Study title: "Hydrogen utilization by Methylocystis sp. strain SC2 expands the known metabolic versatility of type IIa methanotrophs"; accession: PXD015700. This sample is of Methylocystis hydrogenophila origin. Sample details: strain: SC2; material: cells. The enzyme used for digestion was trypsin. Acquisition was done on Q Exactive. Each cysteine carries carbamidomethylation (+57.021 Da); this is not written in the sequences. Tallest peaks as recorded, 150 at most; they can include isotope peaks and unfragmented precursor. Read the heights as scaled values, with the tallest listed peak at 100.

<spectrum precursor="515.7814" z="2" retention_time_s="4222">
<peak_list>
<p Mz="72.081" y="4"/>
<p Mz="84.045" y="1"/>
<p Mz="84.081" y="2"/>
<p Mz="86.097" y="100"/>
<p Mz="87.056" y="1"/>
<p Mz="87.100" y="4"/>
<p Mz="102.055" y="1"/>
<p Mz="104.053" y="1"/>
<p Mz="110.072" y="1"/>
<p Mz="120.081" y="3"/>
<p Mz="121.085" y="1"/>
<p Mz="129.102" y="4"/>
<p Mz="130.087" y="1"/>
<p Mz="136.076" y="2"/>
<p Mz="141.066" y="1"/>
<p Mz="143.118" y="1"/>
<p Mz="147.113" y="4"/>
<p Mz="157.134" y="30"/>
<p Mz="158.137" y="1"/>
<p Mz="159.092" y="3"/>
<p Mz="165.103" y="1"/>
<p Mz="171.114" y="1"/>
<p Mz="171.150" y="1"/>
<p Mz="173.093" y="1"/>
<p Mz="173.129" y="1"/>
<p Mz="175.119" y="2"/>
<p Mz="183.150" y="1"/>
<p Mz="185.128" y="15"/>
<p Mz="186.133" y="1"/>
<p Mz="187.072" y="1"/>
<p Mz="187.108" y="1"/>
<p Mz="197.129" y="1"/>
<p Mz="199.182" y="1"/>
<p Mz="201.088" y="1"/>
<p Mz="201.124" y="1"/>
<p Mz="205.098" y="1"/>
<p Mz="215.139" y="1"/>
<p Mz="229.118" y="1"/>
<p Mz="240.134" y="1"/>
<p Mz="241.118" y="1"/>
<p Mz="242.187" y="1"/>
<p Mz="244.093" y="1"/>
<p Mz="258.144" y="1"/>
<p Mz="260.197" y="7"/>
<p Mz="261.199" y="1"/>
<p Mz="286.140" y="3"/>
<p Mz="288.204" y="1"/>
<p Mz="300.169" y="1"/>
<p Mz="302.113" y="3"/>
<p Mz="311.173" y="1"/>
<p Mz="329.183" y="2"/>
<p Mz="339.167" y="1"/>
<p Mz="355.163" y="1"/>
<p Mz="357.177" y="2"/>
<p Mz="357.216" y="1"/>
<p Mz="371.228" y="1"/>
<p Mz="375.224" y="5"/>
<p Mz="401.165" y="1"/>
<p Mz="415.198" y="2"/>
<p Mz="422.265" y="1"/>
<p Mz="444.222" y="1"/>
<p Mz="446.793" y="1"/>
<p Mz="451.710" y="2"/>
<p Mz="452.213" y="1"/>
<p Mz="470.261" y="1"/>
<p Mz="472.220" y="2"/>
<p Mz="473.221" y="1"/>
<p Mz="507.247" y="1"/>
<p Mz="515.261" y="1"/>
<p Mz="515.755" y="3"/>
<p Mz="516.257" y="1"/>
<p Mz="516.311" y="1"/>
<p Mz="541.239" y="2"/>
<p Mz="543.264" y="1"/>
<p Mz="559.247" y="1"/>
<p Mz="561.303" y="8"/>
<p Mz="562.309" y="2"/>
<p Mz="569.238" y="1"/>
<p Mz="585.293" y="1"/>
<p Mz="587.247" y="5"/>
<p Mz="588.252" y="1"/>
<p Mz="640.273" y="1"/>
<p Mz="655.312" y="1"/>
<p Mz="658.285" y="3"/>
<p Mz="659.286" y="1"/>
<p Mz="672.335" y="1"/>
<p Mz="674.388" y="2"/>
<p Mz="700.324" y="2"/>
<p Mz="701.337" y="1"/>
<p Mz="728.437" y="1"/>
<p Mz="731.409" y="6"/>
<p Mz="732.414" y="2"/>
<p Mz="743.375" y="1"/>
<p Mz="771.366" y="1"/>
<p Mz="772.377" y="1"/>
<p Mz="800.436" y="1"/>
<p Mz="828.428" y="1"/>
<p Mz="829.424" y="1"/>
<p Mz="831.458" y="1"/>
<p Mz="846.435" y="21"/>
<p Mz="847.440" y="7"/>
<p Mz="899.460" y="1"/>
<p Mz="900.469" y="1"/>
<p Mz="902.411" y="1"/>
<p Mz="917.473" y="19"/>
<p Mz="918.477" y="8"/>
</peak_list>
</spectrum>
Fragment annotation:
- 147.113: y1 +K
- 260.197: y2 +I
- 375.224: y3 +D
- 561.303: y4 +W
- 674.388: y5 +I
- 731.409: y6 +G
- 846.435: y7 +D
- 917.473: y8 +A
- 185.128: b2 +IA
- 357.177: b4 +DG
- 470.261: b5 +I
- 771.366: b7 +WD
- 129.102: y1-H2O
- 130.087: y1-NH3
- 242.187: y2-H2O
- 357.216: y3-H2O
- 329.183: y5-NH3(2+)
- 828.428: y7-H2O
- 899.460: y8-H2O
- 339.167: b4-H2O
- 157.134: a2
- 743.375: a7
- 143.118: int(GI-CO)
- 171.114: int(GI)
- 187.072: int(AD)
- 201.124: int(DI-CO)
- 229.118: int(DI)
- 244.093: int(ADG)
- 286.140: int(DGI)
- 300.169: int(IW)
- 302.113: int(WD)
- 415.198: int(IWD)
- 472.220: int(DGIW)
- 84.081: immonium K-NH3
- 86.097: immonium L/I
- 159.092: immonium W
- 87.100: immonium L/I 13C
- 158.137: a2 13C
- 186.133: b2 13C
- 261.199: y2 13C
- 473.221: int(DGIW) 13C
- 562.309: y4 13C
- 732.414: y6 13C
- 772.377: b7 13C
- 829.424: y7-H2O 13C
- 847.440: y7 13C
- 900.469: y8-H2O 13C
- 918.477: y8 13C
Possible peptides:
  IADGIWDIK: firm, 99%
Modifications: none | Calculated mass: 1029.5495 Da | Share of listed intensity explained: 84% | Bond coverage: 8 of 8 | Measured neutral mass: 1029.548 Da